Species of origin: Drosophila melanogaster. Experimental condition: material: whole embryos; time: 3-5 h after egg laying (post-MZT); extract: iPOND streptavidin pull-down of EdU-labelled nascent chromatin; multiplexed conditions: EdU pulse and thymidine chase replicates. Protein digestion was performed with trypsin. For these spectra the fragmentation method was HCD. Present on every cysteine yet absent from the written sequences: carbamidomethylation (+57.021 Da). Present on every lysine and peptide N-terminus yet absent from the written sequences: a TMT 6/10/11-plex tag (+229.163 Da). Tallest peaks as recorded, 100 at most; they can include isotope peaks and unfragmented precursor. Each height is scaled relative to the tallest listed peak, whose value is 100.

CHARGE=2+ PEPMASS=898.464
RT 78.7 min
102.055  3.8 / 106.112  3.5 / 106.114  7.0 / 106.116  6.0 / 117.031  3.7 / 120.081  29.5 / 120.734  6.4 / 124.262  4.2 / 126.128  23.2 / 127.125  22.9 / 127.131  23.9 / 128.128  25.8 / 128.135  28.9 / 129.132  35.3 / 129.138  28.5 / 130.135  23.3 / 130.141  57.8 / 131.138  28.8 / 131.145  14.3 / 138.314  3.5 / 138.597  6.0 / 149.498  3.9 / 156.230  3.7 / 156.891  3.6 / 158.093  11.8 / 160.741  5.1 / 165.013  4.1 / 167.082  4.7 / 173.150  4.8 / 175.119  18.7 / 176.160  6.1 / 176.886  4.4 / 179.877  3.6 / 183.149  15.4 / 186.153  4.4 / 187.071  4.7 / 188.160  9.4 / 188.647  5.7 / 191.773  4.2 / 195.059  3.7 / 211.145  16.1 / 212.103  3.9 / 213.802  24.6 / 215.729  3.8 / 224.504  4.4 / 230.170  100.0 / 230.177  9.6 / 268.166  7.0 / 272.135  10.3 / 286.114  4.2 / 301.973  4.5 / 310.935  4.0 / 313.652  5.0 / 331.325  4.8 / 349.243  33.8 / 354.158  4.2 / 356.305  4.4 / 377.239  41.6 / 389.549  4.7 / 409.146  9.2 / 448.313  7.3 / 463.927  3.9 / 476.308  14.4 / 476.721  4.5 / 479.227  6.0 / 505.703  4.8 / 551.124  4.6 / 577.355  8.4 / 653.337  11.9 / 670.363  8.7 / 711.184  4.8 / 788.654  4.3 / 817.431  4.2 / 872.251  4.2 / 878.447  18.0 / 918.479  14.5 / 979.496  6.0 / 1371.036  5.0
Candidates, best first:
  FVTGEDTFPLGNNR | 99%
Chemical formula: C77[13C]4H123N20[15N]O25
Calculated monoisotopic mass: 1794.9104 Da
Share of listed intensity explained: 71%
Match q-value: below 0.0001
Protein: Tyrosyl-DNA phosphodiesterase 1 (Tdp1, Q9VQM4)
Residues: 536-549
Neutral mass: 1794.913 Da
Peak identities: 102.055 imm(E) | 120.081 imm(F) | 126.128 reporter ion | 127.125 reporter ion | 127.131 reporter ion | 128.128 reporter ion | 128.135 reporter ion | 129.132 reporter ion | 129.138 reporter ion | 130.135 reporter ion | 130.141 reporter ion | 131.138 reporter ion | 131.145 reporter ion | 158.093 y1-17 | 175.119 y1 | 230.170 cleaved tag | 268.166 internal-PLG | 272.135 y2-17 | 286.114 internal-GNN | 349.243 a1 | 377.239 b1 | 448.313 a2 | 476.308 b2 | 577.355 b3 | 653.337 y6-17 | 670.363 y6 | 817.431 y7 | 878.447 b6 | 918.479 y8 | 979.496 b7